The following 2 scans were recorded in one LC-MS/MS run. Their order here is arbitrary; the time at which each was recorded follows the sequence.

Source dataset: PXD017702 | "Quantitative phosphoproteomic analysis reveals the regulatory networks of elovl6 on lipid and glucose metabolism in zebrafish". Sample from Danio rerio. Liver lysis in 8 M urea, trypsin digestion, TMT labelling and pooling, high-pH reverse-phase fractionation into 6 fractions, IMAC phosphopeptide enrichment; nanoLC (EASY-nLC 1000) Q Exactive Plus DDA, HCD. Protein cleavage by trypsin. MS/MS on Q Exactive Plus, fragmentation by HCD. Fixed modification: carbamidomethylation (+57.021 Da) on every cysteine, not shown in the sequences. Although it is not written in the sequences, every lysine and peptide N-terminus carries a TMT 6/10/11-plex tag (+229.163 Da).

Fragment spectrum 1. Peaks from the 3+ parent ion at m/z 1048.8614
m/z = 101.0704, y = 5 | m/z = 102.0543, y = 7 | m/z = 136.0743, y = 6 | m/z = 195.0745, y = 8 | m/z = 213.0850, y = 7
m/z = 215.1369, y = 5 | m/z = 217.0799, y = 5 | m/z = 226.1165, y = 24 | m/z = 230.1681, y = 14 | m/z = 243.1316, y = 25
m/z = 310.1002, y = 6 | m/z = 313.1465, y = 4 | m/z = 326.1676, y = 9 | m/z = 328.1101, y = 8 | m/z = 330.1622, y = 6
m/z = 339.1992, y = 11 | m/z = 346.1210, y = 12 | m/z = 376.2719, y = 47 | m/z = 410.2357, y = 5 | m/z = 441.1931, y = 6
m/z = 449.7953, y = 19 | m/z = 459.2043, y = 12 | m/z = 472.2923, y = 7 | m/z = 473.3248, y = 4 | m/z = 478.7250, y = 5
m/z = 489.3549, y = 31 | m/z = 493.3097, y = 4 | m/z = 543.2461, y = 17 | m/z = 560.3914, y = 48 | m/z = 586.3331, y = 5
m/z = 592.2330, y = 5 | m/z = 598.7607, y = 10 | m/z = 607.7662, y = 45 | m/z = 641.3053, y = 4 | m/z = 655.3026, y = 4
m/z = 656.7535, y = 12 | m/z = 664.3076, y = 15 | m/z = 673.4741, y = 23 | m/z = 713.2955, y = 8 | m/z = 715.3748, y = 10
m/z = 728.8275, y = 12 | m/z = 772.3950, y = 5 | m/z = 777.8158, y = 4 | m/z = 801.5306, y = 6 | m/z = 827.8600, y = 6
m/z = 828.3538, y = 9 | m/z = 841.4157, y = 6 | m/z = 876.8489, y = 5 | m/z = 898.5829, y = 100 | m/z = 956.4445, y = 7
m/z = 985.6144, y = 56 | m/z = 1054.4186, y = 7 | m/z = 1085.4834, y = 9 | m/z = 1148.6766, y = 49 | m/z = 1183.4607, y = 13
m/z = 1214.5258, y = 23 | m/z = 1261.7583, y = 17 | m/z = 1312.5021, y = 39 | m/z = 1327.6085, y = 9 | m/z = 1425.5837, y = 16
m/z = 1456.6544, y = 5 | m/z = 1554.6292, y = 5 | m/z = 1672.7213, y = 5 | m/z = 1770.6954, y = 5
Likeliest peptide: LENEGS[Phospho]DEELETDILYSPQIALK
Reliability: high
Fragment assignments:
m/z = 101.0704, y = 5, ann = immonium Q | m/z = 102.0543, y = 7, ann = immonium E | m/z = 136.0743, y = 6, ann = immonium Y | m/z = 195.0745, y = 8, ann = unknown | m/z = 213.0850, y = 7, ann = unknown
m/z = 215.1369, y = 5, ann = internal EL-CO | m/z = 217.0799, y = 5, ann = internal TD | m/z = 226.1165, y = 24, ann = internal PQ | m/z = 230.1681, y = 14, ann = cleaved tag | m/z = 243.1316, y = 25, ann = internal EL
m/z = 310.1002, y = 6, ann = unknown | m/z = 313.1465, y = 4, ann = internal SPQ | m/z = 326.1676, y = 9, ann = unknown | m/z = 328.1101, y = 8, ann = internal ETD-H2O | m/z = 330.1622, y = 6, ann = internal TDI
m/z = 339.1992, y = 11, ann = internal PQI | m/z = 346.1210, y = 12, ann = internal ETD | m/z = 376.2719, y = 47, ann = y1 | m/z = 410.2357, y = 5, ann = internal PQIA | m/z = 441.1931, y = 6, ann = unknown
m/z = 449.7953, y = 19, ann = y6^2 | m/z = 459.2043, y = 12, ann = internal LETD | m/z = 472.2923, y = 7, ann = b2 | m/z = 473.3248, y = 4, ann = unknown | m/z = 478.7250, y = 5, ann = unknown
m/z = 489.3549, y = 31, ann = y2 | m/z = 493.3097, y = 4, ann = y7^2 | m/z = 543.2461, y = 17, ann = unknown | m/z = 560.3914, y = 48, ann = y3 | m/z = 586.3331, y = 5, ann = b3
m/z = 592.2330, y = 5, ann = unknown | m/z = 598.7607, y = 10, ann = unknown | m/z = 607.7662, y = 45, ann = unknown | m/z = 641.3053, y = 4, ann = unknown | m/z = 655.3026, y = 4, ann = unknown
m/z = 656.7535, y = 12, ann = unknown | m/z = 664.3076, y = 15, ann = unknown | m/z = 673.4741, y = 23, ann = y4 | m/z = 713.2955, y = 8, ann = unknown | m/z = 715.3748, y = 10, ann = b4
m/z = 728.8275, y = 12, ann = unknown | m/z = 772.3950, y = 5, ann = b5 | m/z = 777.8158, y = 4, ann = unknown | m/z = 801.5306, y = 6, ann = y5 | m/z = 827.8600, y = 6, ann = unknown
m/z = 828.3538, y = 9, ann = unknown | m/z = 841.4157, y = 6, ann = b6-H3PO4 | m/z = 876.8489, y = 5, ann = unknown | m/z = 898.5829, y = 100, ann = y6 | m/z = 956.4445, y = 7, ann = b7-H3PO4
m/z = 985.6144, y = 56, ann = y7 | m/z = 1054.4186, y = 7, ann = b7 | m/z = 1085.4834, y = 9, ann = b8-H3PO4 | m/z = 1148.6766, y = 49, ann = y8 | m/z = 1183.4607, y = 13, ann = b8
m/z = 1214.5258, y = 23, ann = b9-H3PO4 | m/z = 1261.7583, y = 17, ann = y9 | m/z = 1312.5021, y = 39, ann = b9 | m/z = 1327.6085, y = 9, ann = b10-H3PO4 | m/z = 1425.5837, y = 16, ann = b10
m/z = 1456.6544, y = 5, ann = b11-H3PO4 | m/z = 1554.6292, y = 5, ann = b11 | m/z = 1672.7213, y = 5, ann = b13-H3PO4 | m/z = 1770.6954, y = 5, ann = b13
Recorded at 54.1 min

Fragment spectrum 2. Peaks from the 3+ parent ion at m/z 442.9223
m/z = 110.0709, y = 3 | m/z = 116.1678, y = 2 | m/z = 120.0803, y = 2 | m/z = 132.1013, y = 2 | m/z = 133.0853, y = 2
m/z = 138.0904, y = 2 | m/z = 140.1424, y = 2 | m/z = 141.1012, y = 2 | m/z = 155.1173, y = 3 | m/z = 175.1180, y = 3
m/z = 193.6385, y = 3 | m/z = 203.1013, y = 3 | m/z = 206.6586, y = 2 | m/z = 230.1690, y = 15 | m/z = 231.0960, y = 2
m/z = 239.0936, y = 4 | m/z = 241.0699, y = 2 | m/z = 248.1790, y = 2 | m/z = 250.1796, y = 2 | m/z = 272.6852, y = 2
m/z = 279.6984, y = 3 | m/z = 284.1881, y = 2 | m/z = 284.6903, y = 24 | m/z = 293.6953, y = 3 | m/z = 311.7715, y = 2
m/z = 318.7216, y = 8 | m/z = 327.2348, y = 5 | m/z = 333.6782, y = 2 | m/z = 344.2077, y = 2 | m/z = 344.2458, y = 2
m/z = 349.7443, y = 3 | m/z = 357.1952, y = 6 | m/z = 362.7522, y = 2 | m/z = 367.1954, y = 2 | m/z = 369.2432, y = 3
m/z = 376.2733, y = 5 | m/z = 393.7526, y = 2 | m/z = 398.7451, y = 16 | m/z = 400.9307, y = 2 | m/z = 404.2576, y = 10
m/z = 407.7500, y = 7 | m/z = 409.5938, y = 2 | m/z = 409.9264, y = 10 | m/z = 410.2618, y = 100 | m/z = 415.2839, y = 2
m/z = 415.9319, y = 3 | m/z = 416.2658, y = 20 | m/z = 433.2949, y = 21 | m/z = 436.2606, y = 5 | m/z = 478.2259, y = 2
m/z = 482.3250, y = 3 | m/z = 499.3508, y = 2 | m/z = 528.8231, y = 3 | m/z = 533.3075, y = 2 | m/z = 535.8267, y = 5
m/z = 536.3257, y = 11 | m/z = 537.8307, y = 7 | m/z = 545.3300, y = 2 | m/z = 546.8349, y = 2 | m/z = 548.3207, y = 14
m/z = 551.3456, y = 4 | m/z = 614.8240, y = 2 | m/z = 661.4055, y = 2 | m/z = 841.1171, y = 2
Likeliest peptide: RIS[Phospho]IDGK
Reliability: high
Fragment assignments:
m/z = 110.0709, y = 3, ann = unknown | m/z = 116.1678, y = 2, ann = unknown | m/z = 120.0803, y = 2, ann = unknown | m/z = 132.1013, y = 2, ann = unknown | m/z = 133.0853, y = 2, ann = unknown
m/z = 138.0904, y = 2, ann = unknown | m/z = 140.1424, y = 2, ann = unknown | m/z = 141.1012, y = 2, ann = unknown | m/z = 155.1173, y = 3, ann = unknown | m/z = 175.1180, y = 3, ann = unknown
m/z = 193.6385, y = 3, ann = b1^2 | m/z = 203.1013, y = 3, ann = unknown | m/z = 206.6586, y = 2, ann = unknown | m/z = 230.1690, y = 15, ann = cleaved tag | m/z = 231.0960, y = 2, ann = unknown
m/z = 239.0936, y = 4, ann = unknown | m/z = 241.0699, y = 2, ann = unknown | m/z = 248.1790, y = 2, ann = unknown | m/z = 250.1796, y = 2, ann = b2^2 | m/z = 272.6852, y = 2, ann = unknown
m/z = 279.6984, y = 3, ann = unknown | m/z = 284.1881, y = 2, ann = unknown | m/z = 284.6903, y = 24, ann = b3-H3PO4^2 | m/z = 293.6953, y = 3, ann = unknown | m/z = 311.7715, y = 2, ann = unknown
m/z = 318.7216, y = 8, ann = unknown | m/z = 327.2348, y = 5, ann = unknown | m/z = 333.6782, y = 2, ann = b3^2 | m/z = 344.2077, y = 2, ann = unknown | m/z = 344.2458, y = 2, ann = unknown
m/z = 349.7443, y = 3, ann = unknown | m/z = 357.1952, y = 6, ann = unknown | m/z = 362.7522, y = 2, ann = unknown | m/z = 367.1954, y = 2, ann = unknown | m/z = 369.2432, y = 3, ann = unknown
m/z = 376.2733, y = 5, ann = y1 | m/z = 393.7526, y = 2, ann = unknown | m/z = 398.7451, y = 16, ann = b5-H3PO4^2 | m/z = 400.9307, y = 2, ann = unknown | m/z = 404.2576, y = 10, ann = unknown
m/z = 407.7500, y = 7, ann = unknown | m/z = 409.5938, y = 2, ann = unknown | m/z = 409.9264, y = 10, ann = unknown | m/z = 410.2618, y = 100, ann = precursor-H3PO4^3 | m/z = 415.2839, y = 2, ann = y2-H2O
m/z = 415.9319, y = 3, ann = unknown | m/z = 416.2658, y = 20, ann = y2-NH3 | m/z = 433.2949, y = 21, ann = y2 | m/z = 436.2606, y = 5, ann = unknown | m/z = 478.2259, y = 2, ann = unknown
m/z = 482.3250, y = 3, ann = b2-NH3 | m/z = 499.3508, y = 2, ann = b2 | m/z = 528.8231, y = 3, ann = unknown | m/z = 533.3075, y = 2, ann = unknown | m/z = 535.8267, y = 5, ann = unknown
m/z = 536.3257, y = 11, ann = unknown | m/z = 537.8307, y = 7, ann = unknown | m/z = 545.3300, y = 2, ann = unknown | m/z = 546.8349, y = 2, ann = unknown | m/z = 548.3207, y = 14, ann = y3
m/z = 551.3456, y = 4, ann = unknown | m/z = 614.8240, y = 2, ann = unknown | m/z = 661.4055, y = 2, ann = y4 | m/z = 841.1171, y = 2, ann = unknown
Recorded at 27.5 min